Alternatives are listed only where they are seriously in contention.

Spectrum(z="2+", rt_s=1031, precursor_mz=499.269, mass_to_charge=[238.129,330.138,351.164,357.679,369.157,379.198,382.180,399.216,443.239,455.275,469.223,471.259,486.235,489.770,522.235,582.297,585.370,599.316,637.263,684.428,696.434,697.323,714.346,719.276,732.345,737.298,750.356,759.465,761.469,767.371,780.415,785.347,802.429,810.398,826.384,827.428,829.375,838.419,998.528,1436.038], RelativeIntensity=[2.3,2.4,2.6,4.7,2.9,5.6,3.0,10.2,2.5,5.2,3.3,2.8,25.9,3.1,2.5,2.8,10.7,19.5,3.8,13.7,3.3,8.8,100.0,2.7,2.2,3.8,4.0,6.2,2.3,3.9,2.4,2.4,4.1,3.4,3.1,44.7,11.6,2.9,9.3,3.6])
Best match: GLIDISSHR
Assignment confidence: confident, 99%
Modifications: none
Monoisotopic mass: 996.5352 Da
Explained intensity: 63%
Bonds covered: 4 of 8
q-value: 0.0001
From protein: Uncharacterized protein (PDIGIT_LOCUS1575, A0A9W4U549)
Residues: 788-796
Observed mass: 996.523 Da
Ions assigned:
* 486.235 = y4
* 599.316 = y5
* 714.346 = y6
* 357.679 = y6^2+
* 827.428 = y7
* 399.216 = b4
* 382.180 = y3-NH3
* 582.297 = y5-NH3
* 697.323 = y6-NH3
* 810.398 = y7-NH3

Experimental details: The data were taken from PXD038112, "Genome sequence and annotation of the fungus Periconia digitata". Derived from Periconia digitata. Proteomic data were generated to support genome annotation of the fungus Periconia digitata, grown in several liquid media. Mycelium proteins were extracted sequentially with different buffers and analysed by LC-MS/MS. Sample conditions: strain: Y3 (CNCM I-4278); material: mycelium. Cleavage enzyme: trypsin. Spectra were acquired on timsTOF Pro.